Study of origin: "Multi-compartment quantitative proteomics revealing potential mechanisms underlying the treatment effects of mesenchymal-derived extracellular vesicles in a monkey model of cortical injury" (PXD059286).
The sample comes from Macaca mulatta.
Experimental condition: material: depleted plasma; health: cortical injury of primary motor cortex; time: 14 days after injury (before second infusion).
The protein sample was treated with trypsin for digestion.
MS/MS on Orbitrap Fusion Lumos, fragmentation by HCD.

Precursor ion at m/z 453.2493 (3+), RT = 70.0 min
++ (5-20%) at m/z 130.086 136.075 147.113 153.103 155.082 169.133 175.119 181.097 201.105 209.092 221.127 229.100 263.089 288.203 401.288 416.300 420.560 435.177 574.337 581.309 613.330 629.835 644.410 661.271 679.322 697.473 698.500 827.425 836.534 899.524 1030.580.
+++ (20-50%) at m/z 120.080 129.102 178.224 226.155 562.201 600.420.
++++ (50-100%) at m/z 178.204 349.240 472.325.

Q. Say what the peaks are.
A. 169.133 a2, 175.119 y1, 201.105 internal PM-CO, 226.155 internal PK, 229.100 internal PM, 263.089 internal MM, 288.203 y2, 349.240 y6^2+, 401.288 y3, 472.325 y4, 562.201 internal PMMSD, 581.309 y10^2+, 600.420 y5, 629.835 y11^2+, 661.271 b6, 697.473 y6, 899.524 y8, 1030.580 y9

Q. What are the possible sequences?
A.
#1 VPMMSDPKAILR, very strong, 99%

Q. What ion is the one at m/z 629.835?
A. What appears at m/z 629.835 is y11^2+, namely the last 11 residues (PMMSDPKAILR), charge 2+.